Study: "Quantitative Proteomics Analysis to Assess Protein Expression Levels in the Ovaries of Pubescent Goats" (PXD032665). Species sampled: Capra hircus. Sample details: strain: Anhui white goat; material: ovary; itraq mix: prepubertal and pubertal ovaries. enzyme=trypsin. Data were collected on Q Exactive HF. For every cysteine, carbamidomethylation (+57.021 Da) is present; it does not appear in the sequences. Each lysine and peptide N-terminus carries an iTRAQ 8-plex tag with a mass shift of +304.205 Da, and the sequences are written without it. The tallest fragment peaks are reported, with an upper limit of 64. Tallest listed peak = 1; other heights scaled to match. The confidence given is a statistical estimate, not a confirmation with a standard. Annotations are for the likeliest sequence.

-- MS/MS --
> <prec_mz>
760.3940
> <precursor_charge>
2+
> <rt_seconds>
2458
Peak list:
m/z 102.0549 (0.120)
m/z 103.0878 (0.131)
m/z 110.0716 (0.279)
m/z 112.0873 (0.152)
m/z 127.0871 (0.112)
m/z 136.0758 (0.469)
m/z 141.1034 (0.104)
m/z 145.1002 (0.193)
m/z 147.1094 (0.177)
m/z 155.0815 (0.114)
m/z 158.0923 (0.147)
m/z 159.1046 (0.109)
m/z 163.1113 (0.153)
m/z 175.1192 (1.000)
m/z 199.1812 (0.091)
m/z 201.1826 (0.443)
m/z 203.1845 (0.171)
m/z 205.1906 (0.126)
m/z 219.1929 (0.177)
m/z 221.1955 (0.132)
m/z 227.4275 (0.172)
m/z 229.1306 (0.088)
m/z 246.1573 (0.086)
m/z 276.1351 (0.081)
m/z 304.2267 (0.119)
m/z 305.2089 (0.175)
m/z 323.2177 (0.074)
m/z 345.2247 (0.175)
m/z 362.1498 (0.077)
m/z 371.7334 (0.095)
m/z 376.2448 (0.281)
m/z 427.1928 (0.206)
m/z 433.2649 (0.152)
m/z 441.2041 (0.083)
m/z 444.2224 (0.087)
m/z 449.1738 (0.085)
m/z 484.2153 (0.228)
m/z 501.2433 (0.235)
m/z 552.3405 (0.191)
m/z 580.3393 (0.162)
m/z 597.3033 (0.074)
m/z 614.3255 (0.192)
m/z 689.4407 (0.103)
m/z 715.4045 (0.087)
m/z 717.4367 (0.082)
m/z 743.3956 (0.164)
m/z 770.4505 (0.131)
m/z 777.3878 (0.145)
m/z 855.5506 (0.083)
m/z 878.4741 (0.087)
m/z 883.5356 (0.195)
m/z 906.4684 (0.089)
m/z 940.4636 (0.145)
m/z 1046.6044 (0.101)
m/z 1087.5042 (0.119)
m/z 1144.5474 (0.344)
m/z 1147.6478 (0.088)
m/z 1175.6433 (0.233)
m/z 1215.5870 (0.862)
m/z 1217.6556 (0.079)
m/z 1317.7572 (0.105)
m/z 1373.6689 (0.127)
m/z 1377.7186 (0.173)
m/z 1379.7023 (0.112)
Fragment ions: imm R-17 112.0873 | imm Y 136.0758 | y1-17 158.0923 | y1 175.1192 | b1 376.2448 | y4-17 427.1928 | b2 433.2649 | y4 444.2224 | y5-17 484.2153 | y5 501.2433 | a3 552.3405 | b3 580.3393 | y6-17 597.3033 | y6 614.3255 | a4 715.4045 | b4 743.3956 | y7 777.3878 | a5 878.4741 | b5 906.4684 | y8 940.4636 | y9 1087.5042 | y10 1144.5474
Leading candidate: AGFYYIGPGDR, 0.99
Error: -2.6 ppm; Intensity explained: 43%; Bond coverage: 8 of 10; Stretches of unproven order: P8-D10